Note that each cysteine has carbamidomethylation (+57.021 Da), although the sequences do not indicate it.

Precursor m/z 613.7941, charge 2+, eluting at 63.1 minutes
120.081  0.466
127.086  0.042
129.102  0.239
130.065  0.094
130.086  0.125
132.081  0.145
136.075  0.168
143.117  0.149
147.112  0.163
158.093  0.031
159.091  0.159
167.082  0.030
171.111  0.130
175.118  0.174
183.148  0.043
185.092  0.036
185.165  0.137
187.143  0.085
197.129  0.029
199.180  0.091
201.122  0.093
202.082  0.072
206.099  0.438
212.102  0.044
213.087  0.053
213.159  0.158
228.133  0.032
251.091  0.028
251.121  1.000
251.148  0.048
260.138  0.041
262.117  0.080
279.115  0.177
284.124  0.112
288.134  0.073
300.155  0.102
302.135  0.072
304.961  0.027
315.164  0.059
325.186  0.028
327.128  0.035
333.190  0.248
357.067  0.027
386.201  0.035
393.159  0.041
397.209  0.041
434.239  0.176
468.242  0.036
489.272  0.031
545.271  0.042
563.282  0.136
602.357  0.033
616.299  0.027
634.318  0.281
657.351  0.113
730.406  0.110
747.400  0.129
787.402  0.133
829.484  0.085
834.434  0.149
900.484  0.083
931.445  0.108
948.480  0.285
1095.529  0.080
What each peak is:
ion	m/z
y1	147.112
y2	333.190
y3	434.239
y4	563.282
y5	634.318
y6	747.400
y7	834.434
y8	948.480
y9	1095.529
b2	279.115
b3	393.159
y1-H2O	129.102
y1-NH3	130.086
y4-H2O	545.271
y5-H2O	616.299
y8-NH3	931.445
a2	251.121
internal-SI	201.122
internal-NS	202.082
internal-TW-CO	260.138
internal-FN	262.117
internal-AET-H2O	284.124
internal-TW	288.134
internal-AET	302.135
internal-NSI	315.164
internal-NSIA	386.201
Imm-F	120.081
Imm-W	159.091
Best candidate: MFNSIAETWK, confident
Elemental formula: C56H83N13O16S | Precursor mass error: -5.3 ppm | Matched intensity: 60% | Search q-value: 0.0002 | Measured neutral mass: 1225.574 Da | Residues the ladder does not order: none

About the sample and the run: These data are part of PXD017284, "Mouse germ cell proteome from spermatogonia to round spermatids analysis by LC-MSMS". The sample was sourced from Mus musculus. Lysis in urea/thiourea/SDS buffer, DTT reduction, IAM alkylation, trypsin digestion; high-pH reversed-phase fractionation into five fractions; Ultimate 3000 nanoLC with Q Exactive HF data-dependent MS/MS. Recorded for this sample: material: male germ cells; fraction: fraction 4. Digestion of the proteins employed trypsin. Data were collected with HCD fragmentation on Q Exactive HF.